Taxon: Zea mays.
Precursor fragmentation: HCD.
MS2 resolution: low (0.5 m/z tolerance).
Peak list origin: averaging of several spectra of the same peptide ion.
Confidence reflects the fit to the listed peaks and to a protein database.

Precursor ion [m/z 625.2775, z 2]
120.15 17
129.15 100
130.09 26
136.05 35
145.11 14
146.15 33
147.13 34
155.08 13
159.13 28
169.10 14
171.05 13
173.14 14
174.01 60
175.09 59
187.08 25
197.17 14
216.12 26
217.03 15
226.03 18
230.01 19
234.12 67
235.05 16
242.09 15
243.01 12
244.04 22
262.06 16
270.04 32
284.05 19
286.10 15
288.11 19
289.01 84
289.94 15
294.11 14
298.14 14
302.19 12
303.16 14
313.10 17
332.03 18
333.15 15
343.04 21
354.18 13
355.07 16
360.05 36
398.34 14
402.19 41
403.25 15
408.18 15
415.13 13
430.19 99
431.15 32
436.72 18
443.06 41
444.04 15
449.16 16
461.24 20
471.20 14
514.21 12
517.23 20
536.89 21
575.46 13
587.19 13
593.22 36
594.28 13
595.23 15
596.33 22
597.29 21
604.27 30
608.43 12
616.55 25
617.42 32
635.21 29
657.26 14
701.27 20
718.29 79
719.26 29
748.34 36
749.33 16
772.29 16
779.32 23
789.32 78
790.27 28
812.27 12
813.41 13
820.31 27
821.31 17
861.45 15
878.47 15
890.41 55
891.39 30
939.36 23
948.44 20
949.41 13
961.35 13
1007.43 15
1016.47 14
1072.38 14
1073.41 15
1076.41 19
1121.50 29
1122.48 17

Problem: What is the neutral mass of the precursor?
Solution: The neutral mass is 1248.540 Da, from (m/z − 1.00728) × 2.

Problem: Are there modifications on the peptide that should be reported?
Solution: Yes, report acetylation on the N-terminus.

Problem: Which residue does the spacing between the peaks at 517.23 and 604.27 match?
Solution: The gap comes to 87.04. The residue that fits is serine (S), residue mass 87.03.

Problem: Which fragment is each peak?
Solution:
mz,ion
146.15,a1
174.01,b1
175.09,y1
286.10,y2-NH3
289.01,b2
303.16,y2
332.03,a3
360.05,b3
402.19,y3
403.25,y3 iso1
443.06,b4-H2O
444.04,b4-H2O iso1
461.24,b4
517.23,y4
587.19,y5-NH3
604.27,y5
701.27,y6-NH3
718.29,y6
719.26,y6 iso1
772.29,y7-NH3
789.32,y7
790.27,y7 iso1
890.41,y8
891.39,y8 iso1
961.35,y9
1076.41,y10

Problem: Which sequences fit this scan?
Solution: (ac)-MDATANSDVQR [firm, 99%]